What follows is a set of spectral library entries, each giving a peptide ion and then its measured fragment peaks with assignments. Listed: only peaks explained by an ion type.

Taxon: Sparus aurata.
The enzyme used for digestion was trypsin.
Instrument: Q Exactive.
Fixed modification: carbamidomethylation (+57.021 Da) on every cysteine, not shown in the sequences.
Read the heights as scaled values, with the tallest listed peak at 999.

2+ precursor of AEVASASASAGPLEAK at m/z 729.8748
102.05 205 imm. E
129.10 445 y1-H2O
130.09 197 y1-NH3
143.12 94 int(VA-CO)
147.11 483 y1
155.08 97 int(GP)
159.08 79 int(AS)
171.11 144 int(VA)
173.09 321 a2
201.09 999 b2
201.12 107 y2-NH3
218.15 147 y2
258.14 100 int(VAS)
300.15 567 b3
329.18 74 y3-H2O
343.20 98 a4
347.19 86 y3
371.19 130 b4
440.21 188 b5-H2O
442.26 101 y4-H2O
511.25 91 b6-H2O
557.33 158 y5
614.35 364 y6
685.38 205 y7
772.41 340 y8
843.45 285 y9
930.49 500 y10
1001.52 297 y11
1088.55 508 y12
1159.59 265 y13
Conf.: very strong

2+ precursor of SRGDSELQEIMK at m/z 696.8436
101.07 353 imm. Q
102.05 513 imm. E
104.05 267 imm. M
129.10 999 y1-H2O
130.09 496 y1-NH3
147.11 907 y1
278.15 462 y2
391.24 160 y3
416.19 122 b4
437.21 115 b8^2+
501.72 258 b9^2+
632.26 289 b6
745.34 229 b7
873.40 366 b8
974.45 244 a9
1002.44 844 b9
1087.53 165 a10
1115.53 377 b10
1246.56 152 b11
Conf.: very strong